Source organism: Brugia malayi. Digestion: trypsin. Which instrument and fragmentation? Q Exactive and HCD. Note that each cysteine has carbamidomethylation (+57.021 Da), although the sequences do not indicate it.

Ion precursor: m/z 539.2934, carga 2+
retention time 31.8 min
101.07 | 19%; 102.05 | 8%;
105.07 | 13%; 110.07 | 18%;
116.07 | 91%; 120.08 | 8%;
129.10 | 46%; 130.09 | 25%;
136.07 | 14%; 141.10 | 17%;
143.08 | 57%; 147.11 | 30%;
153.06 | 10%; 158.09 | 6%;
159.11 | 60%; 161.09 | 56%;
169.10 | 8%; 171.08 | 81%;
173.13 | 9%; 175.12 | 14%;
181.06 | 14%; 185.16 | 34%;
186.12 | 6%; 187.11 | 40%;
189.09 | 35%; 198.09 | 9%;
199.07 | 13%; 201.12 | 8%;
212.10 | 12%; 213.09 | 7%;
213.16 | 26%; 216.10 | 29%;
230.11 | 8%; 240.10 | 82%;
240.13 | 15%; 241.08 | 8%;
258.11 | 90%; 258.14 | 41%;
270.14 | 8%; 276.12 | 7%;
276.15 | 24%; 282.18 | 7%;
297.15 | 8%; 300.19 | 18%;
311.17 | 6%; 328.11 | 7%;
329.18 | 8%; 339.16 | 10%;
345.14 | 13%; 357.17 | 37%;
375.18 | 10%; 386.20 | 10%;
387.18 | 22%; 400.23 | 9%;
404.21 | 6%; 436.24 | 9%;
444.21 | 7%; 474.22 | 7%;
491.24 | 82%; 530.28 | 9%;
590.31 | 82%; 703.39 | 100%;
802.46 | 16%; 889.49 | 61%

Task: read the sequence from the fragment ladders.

The neutral mass of the precursor (m/z 539.2934, 2+) is 1076.572 Da.

y ladder, starting at 19.018 for water plus a proton, read from the C-terminus:
y1 147.11: +128.09 = K
y2 276.15: +129.04 = E
y3 404.21: +128.06 = Q
y4 491.24: +87.03 = S
y5 590.31: +99.07 = V
y6 703.39: +113.08 = L/I
y7 802.46: +99.07 = V
y8 889.49: +87.03 = S
How far from the last y ion to MH+? 188.09 = tentatively S + T, order unknown

b series, read from the N-terminus, beginning at a proton (1.007):
b2 189.09: +188.08 = tentatively S + T, order unknown
b3 276.12: +87.03 = S
b4 375.18: +99.06 = V

That gives [188.08]SVLVSQEK; these steps do not settle the rest. Leu and Ile weigh the same, so both are written L.

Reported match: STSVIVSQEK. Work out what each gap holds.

ST weighs 188.080, for the gap of 188.08.
Calculated mass 1076.571 Da; observed 1076.572 Da.

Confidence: 0.99
Marked peaks: Imm-Q (101.07), Imm-E (102.05), y1-H2O (129.10), y1-NH3 (130.09), y1 (147.11), int SV-CO (159.11), a2 (161.09), int SV-H2O (169.10), b2-H2O (171.08), int VI-CO (185.16), int SV (187.11), b2 (189.09), int SQ-H2O (198.09), int VI (213.16), int SQ (216.10), b3-H2O (258.11), y2-H2O (258.14), b3 (276.12), y2 (276.15), int SVI-H2O (282.18), int SVI (300.19), int SQE (345.14), b4-H2O (357.17), b4 (375.18), y3-H2O (386.20), y3-NH3 (387.18), y3 (404.21), y8-H2O++ (436.24), int VSQE (444.21), y4-NH3 (474.22), y4 (491.24), precursor-H2O++ (530.28), y5 (590.31), y6 (703.39), y7 (802.46), y8 (889.49)